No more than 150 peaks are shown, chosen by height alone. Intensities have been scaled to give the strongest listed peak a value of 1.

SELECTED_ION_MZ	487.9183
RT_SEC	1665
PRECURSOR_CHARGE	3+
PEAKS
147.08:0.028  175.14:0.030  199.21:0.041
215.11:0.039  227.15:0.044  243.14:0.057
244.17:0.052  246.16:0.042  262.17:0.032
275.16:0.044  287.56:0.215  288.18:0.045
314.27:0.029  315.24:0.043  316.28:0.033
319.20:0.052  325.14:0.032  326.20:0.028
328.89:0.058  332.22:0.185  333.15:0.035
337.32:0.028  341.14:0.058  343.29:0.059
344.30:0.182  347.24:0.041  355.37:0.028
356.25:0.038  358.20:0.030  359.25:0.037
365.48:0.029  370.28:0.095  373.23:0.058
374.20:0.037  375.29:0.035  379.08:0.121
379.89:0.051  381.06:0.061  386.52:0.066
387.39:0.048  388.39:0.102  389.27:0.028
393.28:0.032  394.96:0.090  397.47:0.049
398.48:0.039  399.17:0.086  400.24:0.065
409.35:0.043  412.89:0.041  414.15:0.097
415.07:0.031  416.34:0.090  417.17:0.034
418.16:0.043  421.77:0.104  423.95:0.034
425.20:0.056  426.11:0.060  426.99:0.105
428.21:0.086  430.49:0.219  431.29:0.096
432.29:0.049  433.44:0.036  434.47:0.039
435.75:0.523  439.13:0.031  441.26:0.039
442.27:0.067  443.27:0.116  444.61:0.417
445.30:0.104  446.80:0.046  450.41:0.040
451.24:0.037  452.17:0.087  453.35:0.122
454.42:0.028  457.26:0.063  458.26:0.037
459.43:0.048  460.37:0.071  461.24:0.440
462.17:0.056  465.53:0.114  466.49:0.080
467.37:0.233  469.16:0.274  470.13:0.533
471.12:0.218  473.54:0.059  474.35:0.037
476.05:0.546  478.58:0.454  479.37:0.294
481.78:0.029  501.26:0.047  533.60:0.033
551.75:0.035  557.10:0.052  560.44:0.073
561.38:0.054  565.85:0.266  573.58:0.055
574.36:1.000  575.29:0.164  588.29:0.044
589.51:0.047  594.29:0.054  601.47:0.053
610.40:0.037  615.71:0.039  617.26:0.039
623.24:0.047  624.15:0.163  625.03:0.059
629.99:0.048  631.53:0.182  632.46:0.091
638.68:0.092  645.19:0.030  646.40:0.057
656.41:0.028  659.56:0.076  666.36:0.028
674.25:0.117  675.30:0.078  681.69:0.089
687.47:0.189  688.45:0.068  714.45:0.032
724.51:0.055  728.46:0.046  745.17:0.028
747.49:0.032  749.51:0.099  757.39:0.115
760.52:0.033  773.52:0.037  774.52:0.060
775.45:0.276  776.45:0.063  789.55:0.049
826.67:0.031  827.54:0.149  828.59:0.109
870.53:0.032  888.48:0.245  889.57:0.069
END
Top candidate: VDKDDTTIIEGAGK
P(correct): 0.99
Other candidates: -
Modifications: none | Elemental formula: C61H104N16O25 | Calculated monoisotopic mass: 1460.7359 Da | Share of listed intensity explained: 33% | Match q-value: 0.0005
Peaks accounted for: 215.11: b2 | 332.22: y4 | 343.29: b3 | 344.30: y7^2 | 388.39: b7^2 | 394.96: y8^2 | 435.75: b8-H2O^2 | 443.27: y5-H2O | 444.61: b8^2 | 461.24: y5 | 462.17: y5 13C | 565.85: b10^2 | 574.36: y6 | 575.29: y6 13C | 674.25: b6 | 687.47: y7 | 688.45: y7 13C | 757.39: b7-H2O | 775.45: b7 | 776.45: b7 13C | 888.48: b8

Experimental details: The sample: run type: fraction series; organism: Methanosaeta and Candidatus Velamenicoccus archaeovorus (enrichment culture); material: cells; medium: methanogenic medium with limonene as carbon source; fraction: gel slice 02. The proteins had been digested by trypsin. Mass spectrometer: LTQ Orbitrap Velos. Fragmentation method: CID. Low-resolution MS/MS; allow 0.5 m/z on fragment masses.